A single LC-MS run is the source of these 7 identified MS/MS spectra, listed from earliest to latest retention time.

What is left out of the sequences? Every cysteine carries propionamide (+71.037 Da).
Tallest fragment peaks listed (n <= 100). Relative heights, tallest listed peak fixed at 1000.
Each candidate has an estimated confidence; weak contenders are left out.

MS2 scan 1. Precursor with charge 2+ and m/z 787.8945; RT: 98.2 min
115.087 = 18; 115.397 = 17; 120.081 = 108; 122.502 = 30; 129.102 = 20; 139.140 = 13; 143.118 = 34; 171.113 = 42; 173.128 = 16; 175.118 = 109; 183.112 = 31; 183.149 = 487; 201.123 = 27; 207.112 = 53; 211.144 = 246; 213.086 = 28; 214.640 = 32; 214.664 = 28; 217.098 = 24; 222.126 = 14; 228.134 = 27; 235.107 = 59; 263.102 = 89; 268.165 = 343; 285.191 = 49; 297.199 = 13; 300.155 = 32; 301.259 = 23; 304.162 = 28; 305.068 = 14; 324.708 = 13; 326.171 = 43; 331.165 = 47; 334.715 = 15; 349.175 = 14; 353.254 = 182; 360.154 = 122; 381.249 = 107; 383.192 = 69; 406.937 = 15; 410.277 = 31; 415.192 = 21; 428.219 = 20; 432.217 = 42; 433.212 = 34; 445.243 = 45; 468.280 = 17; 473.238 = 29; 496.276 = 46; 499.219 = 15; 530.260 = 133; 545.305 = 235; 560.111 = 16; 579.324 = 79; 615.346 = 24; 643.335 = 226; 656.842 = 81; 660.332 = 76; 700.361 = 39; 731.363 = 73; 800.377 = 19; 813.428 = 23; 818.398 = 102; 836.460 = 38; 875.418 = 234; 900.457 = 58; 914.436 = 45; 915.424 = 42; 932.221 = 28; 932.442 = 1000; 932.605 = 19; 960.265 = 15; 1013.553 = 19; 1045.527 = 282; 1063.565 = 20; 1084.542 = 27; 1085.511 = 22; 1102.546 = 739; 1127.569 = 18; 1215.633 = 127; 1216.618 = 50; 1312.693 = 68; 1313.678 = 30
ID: FDPLGLGGSADLQER, very high, 99%
Monoisotopic mass: 1573.7736 Da
Precursor mass error: +0.5 ppm
Bonds covered: 13 of 14
Annotated peaks: y1 (175.118) | y2 (304.162) | y3 (432.217) | y4 (545.305) | y5 (660.332) | y6 (731.363) | y7 (818.398) | y8 (875.418) | y9 (932.442) | y10 (1045.527) | y11 (1102.546) | y12 (1215.633) | y13 (1312.693) | y13++ (656.842) | b2 (263.102) | b3 (360.154) | b4 (473.238) | b5 (530.260) | b6 (643.335) | b7 (700.361) | y3-NH3 (415.192) | y7-H2O (800.377) | y9-H2O (914.436) | y9-NH3 (915.424) | y11-H2O (1084.542) | y11-NH3 (1085.511) | a2 (235.107) | a4 (445.243) | a6 (615.346) | LG-CO internal (143.118) | LG internal (171.113) | PL-CO internal (183.149) | PL internal (211.144) | DP internal (213.086) | GLG internal (228.134) | PLG internal (268.165) | ADL internal (300.155) | DPL internal (326.171) | PLGL internal (381.249) | DPLG internal (383.192) | imm F (120.081)

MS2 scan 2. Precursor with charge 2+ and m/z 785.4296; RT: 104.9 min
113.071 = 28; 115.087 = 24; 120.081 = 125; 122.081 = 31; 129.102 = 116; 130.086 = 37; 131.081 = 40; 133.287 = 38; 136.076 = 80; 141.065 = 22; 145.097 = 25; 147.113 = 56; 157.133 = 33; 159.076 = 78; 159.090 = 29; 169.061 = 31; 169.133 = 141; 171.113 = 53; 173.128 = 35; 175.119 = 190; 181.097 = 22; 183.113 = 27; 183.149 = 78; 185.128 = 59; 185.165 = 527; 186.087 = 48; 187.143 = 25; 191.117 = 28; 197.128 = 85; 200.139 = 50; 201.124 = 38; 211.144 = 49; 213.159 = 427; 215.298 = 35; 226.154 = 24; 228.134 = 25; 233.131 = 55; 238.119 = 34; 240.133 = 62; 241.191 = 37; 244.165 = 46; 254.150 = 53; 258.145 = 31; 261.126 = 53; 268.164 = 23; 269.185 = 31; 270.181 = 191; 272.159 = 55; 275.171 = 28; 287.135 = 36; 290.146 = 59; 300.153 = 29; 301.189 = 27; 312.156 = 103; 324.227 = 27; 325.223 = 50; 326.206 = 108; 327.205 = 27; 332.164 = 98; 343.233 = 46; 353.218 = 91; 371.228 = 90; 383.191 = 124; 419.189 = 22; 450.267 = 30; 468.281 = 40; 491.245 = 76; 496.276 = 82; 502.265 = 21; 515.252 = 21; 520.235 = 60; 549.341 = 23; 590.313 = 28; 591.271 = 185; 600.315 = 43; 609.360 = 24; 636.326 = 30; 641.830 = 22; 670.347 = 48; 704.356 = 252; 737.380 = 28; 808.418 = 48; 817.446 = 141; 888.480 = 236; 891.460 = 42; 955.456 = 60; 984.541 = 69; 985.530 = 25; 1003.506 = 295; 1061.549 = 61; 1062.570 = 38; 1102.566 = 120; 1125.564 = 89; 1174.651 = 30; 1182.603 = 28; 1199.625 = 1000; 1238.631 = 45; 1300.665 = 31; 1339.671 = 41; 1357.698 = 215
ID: VLGTPVDAIIATEDR, very high, 99%
Monoisotopic mass: 1568.8410 Da
Precursor mass error: +2.3 ppm
Bonds covered: 13 of 14
Annotated peaks: y1 (175.119) | y2 (290.146) | y3 (419.189) | y4 (520.235) | y5 (591.271) | y6 (704.356) | y7 (817.446) | y8 (888.480) | y9 (1003.506) | y10 (1102.566) | y11 (1199.625) | y11++ (600.315) | y12 (1300.665) | y13 (1357.698) | b2 (213.159) | b3 (270.181) | b4 (371.228) | b5 (468.281) | y11-NH3 (1182.603) | y12-H2O++ (641.830) | y13-H2O (1339.671) | y13-H2O++ (670.347) | b4-H2O (353.218) | b5-H2O (450.267) | b6-H2O (549.341) | a2 (185.165) | a4 (343.233) | GT-CO internal (131.081) | GT-H2O internal (141.065) | AI-CO internal (157.133) | GT internal (159.076) | PV-CO internal (169.133) | LG internal (171.113) | AI internal (185.128) | PV internal (197.128) | LGT-H2O internal (254.150) | LGT internal (272.159) | DAI internal (300.153) | PVD internal (312.156) | PVDA internal (383.191) | PVDAI internal (496.276) | PVDAII internal (609.360)

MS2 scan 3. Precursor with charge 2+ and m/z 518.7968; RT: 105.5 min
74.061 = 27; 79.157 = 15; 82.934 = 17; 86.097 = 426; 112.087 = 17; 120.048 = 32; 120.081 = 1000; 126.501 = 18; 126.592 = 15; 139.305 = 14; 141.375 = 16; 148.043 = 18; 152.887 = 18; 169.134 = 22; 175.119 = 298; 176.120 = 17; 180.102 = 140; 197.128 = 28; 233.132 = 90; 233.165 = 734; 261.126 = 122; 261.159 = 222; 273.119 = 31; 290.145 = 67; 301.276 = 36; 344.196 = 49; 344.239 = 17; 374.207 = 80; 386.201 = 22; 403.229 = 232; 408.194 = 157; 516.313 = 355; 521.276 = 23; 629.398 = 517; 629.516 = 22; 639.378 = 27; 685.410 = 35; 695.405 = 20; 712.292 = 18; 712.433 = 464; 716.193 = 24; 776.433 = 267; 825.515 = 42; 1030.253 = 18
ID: FLM[+15.9949]LLIDR, very high, 99%
Monoisotopic mass: 1035.5787 Da
Precursor mass error: +0.3 ppm
Bonds covered: 6 of 7
Annotated peaks: y1 (175.119) | y2 (290.145) | y3 (403.229) | y4 (516.313) | y5 (629.398) | y6 (776.433) | b2 (261.159) | b3 (408.194) | b4 (521.276) | y2-NH3 (273.119) | y3-NH3 (386.201) | y6-CH4SO (712.433) | y7-CH4SO (825.515) | b3-CH4SO (344.196) | a2 (233.165) | LM[+15.9949]-CO internal (233.132) | LM[+15.9949] internal (261.126) | LM[+15.9949]L internal (374.207) | imm L/I (86.097) | imm R-NH3 (112.087) | imm F (120.081) | y1 iso1 (176.120)

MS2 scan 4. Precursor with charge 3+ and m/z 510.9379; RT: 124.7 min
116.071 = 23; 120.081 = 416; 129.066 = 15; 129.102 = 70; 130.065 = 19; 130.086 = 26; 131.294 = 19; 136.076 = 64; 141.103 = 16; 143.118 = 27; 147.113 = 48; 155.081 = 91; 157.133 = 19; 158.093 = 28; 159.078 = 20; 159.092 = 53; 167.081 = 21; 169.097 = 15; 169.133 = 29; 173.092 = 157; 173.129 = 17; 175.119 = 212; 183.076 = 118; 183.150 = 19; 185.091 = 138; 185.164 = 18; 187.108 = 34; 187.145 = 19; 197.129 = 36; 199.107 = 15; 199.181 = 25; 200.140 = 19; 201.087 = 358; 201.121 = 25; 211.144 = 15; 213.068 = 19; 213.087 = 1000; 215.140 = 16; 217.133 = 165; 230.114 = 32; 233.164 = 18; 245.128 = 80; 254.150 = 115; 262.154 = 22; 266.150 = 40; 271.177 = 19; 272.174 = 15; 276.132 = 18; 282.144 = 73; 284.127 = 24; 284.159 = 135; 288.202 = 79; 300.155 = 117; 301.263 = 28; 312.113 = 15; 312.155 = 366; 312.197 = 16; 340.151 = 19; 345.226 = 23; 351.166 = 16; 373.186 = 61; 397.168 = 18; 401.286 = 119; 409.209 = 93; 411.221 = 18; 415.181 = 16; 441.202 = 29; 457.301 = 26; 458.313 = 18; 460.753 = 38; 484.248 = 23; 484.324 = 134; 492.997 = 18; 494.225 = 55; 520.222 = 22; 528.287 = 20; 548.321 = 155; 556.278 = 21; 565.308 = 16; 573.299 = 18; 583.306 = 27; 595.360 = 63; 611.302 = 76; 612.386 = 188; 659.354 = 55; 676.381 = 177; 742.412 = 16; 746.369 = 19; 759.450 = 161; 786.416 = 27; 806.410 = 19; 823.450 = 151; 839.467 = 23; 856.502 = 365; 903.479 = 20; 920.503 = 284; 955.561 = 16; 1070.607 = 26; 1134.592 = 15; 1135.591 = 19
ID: EAVPDVPFQM[+15.9949]LLR, very high, 99%
Monoisotopic mass: 1529.7912 Da
Precursor mass error: +0.4 ppm
Bonds covered: 10 of 12
Annotated peaks: y1 (175.119) | y2 (288.202) | y3 (401.286) | y4 (548.321) | y5 (676.381) | y6 (823.450) | y7 (920.503) | y7++ (460.753) | y9 (1134.592) | y10+++ (411.221) | b2 (201.087) | b3 (300.155) | b6 (611.302) | y1-NH3 (158.093) | y2-NH3 (271.177) | y4-CH4SO (484.324) | y4-NH3++ (266.150) | y5-NH3 (659.354) | y6-CH4SO (759.450) | y7-CH4SO (856.502) | y7-NH3 (903.479) | b2-H2O (183.076) | b3-H2O (282.144) | b5-H2O (494.225) | a2 (173.092) | a6 (583.306) | VPD internal (312.155) | PFQ internal (373.186) | PDVP internal (409.209) | PFQM[+15.9949] internal (520.222) | PDVPF internal (556.278) | imm F (120.081) | y9 iso1 (1135.591)

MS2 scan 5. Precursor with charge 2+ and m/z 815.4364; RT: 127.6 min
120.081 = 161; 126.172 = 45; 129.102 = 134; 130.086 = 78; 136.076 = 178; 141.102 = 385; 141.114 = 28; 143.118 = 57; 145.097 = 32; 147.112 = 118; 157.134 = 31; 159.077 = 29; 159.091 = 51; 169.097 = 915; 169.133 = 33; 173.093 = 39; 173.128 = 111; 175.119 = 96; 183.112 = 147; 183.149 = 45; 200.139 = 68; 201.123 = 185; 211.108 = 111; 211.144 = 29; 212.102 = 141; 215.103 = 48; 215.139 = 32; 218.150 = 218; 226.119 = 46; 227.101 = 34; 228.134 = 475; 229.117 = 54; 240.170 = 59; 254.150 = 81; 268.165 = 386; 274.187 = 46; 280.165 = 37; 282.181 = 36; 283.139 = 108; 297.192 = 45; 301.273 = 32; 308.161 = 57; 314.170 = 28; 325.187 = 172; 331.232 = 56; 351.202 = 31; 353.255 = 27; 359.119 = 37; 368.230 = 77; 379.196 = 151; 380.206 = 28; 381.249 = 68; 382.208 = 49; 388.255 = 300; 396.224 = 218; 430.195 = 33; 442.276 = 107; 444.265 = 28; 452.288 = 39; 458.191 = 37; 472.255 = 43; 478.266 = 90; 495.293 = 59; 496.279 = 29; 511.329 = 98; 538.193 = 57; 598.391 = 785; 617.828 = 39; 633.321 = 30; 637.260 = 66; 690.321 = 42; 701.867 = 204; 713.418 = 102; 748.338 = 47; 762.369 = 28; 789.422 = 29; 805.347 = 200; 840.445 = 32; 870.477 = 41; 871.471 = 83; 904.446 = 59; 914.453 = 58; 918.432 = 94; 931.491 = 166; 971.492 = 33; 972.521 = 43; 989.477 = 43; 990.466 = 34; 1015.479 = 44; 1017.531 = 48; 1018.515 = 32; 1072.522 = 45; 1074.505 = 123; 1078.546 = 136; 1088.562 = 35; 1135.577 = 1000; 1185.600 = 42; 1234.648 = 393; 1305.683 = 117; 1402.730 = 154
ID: LNPAVGYWDPIGLSK, high, 90%
Monoisotopic mass: 1628.8562 Da
Precursor mass error: +1.2 ppm
Bonds covered: 6 of 14
Annotated peaks: y1 (147.112) | y9 (1078.546) | y10 (1135.577) | y11 (1234.648) | y11++ (617.828) | y12 (1305.683) | y13 (1402.730) | y13++ (701.867) | b2 (228.134) | b3 (325.187) | b4 (396.224) | b5 (495.293) | y1-H2O (129.102) | y1-NH3 (130.086) | b2-NH3 (211.108) | b3-NH3 (308.161) | b4-NH3 (379.196) | b5-NH3 (478.266) | a2 (200.139) | a3 (297.192) | a4 (368.230) | PAV internal (268.165) | NPA internal (283.139) | PIGL internal (381.249) | NPAV internal (382.208) | imm Y (136.076) | imm W (159.091)

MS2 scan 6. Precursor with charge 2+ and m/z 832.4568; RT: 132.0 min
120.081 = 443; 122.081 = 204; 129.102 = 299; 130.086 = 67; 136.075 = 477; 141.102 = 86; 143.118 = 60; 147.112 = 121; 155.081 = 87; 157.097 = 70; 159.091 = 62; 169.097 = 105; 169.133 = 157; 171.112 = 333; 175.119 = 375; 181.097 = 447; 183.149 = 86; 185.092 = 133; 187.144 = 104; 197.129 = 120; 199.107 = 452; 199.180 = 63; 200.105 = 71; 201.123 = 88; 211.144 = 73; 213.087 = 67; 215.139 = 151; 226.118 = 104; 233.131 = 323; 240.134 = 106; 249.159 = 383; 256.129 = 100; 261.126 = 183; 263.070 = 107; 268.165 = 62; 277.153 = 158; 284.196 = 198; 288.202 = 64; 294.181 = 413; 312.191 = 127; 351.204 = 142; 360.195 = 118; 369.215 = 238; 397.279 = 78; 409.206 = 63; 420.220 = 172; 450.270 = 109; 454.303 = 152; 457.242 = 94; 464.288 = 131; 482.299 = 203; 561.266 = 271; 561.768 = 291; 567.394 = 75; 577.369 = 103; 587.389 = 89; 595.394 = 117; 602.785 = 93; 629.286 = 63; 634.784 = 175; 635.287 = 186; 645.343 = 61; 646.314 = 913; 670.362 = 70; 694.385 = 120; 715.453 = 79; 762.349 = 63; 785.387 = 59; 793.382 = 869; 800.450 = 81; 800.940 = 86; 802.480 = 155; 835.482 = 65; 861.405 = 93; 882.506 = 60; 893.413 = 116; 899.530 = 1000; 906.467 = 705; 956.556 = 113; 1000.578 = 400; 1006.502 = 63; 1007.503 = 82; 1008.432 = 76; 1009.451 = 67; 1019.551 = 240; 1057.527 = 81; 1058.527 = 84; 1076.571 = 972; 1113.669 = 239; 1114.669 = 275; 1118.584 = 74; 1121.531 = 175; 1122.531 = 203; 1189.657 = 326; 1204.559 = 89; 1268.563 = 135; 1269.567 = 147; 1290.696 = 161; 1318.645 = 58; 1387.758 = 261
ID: LYPTIGLLFPEGTSR, very high, 99%
Monoisotopic mass: 1662.8981 Da
Precursor mass error: +0.6 ppm
Bonds covered: 10 of 14
Annotated peaks: y1 (175.119) | y4 (420.220) | y6 (646.314) | y7 (793.382) | y8 (906.467) | y9 (1019.551) | y10 (1076.571) | y11 (1189.657) | y12 (1290.696) | y13 (1387.758) | y13++ (694.385) | b2 (277.153) | y6-NH3 (629.286) | b4-H2O (457.242) | b9-H2O (1000.578) | a2 (249.159) | IGL internal (284.196) | PTI-H2O internal (294.181) | PTI internal (312.191) | PTIG internal (369.215) | IGLL internal (397.279) | PTIGL internal (482.299) | imm F (120.081) | imm Y (136.075)

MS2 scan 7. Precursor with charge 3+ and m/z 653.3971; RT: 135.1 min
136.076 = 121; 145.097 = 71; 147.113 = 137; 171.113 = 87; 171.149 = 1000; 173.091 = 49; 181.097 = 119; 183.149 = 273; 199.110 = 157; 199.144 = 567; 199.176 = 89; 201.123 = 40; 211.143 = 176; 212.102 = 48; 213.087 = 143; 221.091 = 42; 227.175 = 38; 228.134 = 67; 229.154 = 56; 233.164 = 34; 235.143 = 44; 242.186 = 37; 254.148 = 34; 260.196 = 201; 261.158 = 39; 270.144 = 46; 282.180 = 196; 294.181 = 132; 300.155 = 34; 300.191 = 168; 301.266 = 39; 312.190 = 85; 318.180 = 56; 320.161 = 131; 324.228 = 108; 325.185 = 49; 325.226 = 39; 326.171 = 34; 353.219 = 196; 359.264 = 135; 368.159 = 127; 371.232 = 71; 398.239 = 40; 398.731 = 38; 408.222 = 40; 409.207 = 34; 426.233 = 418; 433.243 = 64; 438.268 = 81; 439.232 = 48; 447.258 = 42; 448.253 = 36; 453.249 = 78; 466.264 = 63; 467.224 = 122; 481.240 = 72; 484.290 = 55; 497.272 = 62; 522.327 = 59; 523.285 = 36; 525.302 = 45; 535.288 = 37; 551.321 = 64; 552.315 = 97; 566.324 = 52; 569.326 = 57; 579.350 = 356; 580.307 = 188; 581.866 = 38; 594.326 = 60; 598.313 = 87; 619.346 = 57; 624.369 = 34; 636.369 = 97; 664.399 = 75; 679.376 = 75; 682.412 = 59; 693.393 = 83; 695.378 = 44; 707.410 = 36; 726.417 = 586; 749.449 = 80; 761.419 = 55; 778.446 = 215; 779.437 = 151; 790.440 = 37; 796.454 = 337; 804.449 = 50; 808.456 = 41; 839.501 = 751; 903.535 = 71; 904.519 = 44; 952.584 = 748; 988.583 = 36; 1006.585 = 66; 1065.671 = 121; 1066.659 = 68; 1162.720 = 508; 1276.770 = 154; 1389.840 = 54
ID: VVTAPTLNPLIIFGYVLK, very high, 99%
Monoisotopic mass: 1957.1652 Da
Precursor mass error: +2.2 ppm
Bonds covered: 15 of 17
Annotated peaks: y1 (147.113) | y2 (260.196) | y3 (359.264) | y4 (522.327) | y5 (579.350) | y6 (726.417) | y7 (839.501) | y8 (952.584) | y9 (1065.671) | y10 (1162.720) | y10++ (581.866) | y11 (1276.770) | y12 (1389.840) | b2 (199.144) | b3 (300.191) | b4 (371.232) | b6 (569.326) | b7 (682.412) | b8 (796.454) | b10 (1006.585) | y2-H2O (242.186) | b3-H2O (282.180) | b4-H2O (353.219) | b6-H2O (551.321) | b7-H2O (664.399) | b8-H2O (778.446) | b10-H2O (988.583) | a2 (171.149) | TA-CO internal (145.097) | TA internal (173.091) | PL-CO internal (183.149) | VT internal (201.123) | PL internal (211.143) | NP internal (212.102) | GY internal (221.091) | LI internal (227.175) | LN internal (228.134) | IF-CO internal (233.164) | IF internal (261.158) | TAP internal (270.144) | PTL-H2O internal (294.181) | PTL internal (312.190) | IFG internal (318.180) | GYV internal (320.161) | PLI internal (324.228) | LNP internal (325.185) | FGY internal (368.159) | PTLN internal (426.233) | GYVL internal (433.243) | LNPL internal (438.268) | FGYV internal (467.224) | IFGY internal (481.240) | PTLNP internal (523.285) | PTLNPL internal (636.369) | imm Y (136.076)

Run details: Sample conditions: method: Q Exactive HF. The digest was prepared with trypsin. Ions fragmented via HCD.